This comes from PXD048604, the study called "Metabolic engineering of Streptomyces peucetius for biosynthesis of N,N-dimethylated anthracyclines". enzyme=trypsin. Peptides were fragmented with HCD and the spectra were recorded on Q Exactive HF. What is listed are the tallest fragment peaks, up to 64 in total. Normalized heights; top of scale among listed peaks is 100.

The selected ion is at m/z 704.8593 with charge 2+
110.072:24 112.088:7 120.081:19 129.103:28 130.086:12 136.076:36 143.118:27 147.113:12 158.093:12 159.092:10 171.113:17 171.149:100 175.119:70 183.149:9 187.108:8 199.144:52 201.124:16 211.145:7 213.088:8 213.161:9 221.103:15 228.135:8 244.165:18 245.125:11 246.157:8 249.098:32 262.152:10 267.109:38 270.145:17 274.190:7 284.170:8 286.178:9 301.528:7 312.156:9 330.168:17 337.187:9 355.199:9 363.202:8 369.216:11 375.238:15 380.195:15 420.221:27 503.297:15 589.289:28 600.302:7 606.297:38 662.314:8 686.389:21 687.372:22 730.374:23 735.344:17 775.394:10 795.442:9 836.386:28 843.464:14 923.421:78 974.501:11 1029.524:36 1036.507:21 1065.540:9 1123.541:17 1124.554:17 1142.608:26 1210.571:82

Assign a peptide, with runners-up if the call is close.
VVSSLSTEWGTSR (confidence 99%)

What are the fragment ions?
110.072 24 unknown
112.088 7 immonium R-NH3
120.081 19 unknown
129.103 28 unknown
130.086 12 unknown
136.076 36 unknown
143.118 27 unknown
147.113 12 unknown
158.093 12 y(1)-NH3
159.092 10 immonium W
171.113 17 unknown
171.149 100 a(2)
175.119 70 y(1)
183.149 9 unknown
187.108 8 internal-VS
199.144 52 b(2)
201.124 16 internal-SL
211.145 7 unknown
213.088 8 unknown
213.161 9 unknown
221.103 15 unknown
228.135 8 unknown
244.165 18 unknown
245.125 11 y(2)-NH3
246.157 8 unknown
249.098 32 unknown
262.152 10 y(2)
267.109 38 unknown
270.145 17 unknown
274.190 7 unknown
284.170 8 unknown
286.178 9 b(3)
301.528 7 unknown
312.156 9 unknown
330.168 17 unknown
337.187 9 unknown
355.199 9 b(4)-H2O
363.202 8 y(3)
369.216 11 unknown
375.238 15 unknown
380.195 15 unknown
420.221 27 y(4)
503.297 15 unknown
589.289 28 unknown
600.302 7 unknown
606.297 38 y(5)
662.314 8 unknown
686.389 21 unknown
687.372 22 unknown
730.374 23 unknown
735.344 17 y(6)
775.394 10 unknown
795.442 9 unknown
836.386 28 y(7)
843.464 14 unknown
923.421 78 y(8)
974.501 11 unknown
1029.524 36 unknown
1036.507 21 y(9)
1065.540 9 unknown
1123.541 17 y(10)
1124.554 17 y(10) iso1
1142.608 26 unknown
1210.571 82 y(11)

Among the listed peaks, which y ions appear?
y1, y2, y3, y4, y5, y6, y7, y8, y9, y10 and y11.

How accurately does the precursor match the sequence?
Taking 704.8570 as the calculated m/z, the error equals +3.3 ppm.

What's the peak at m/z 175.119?
Ion y(1) is the peak at m/z 175.119: the last residue (R), charge 1+.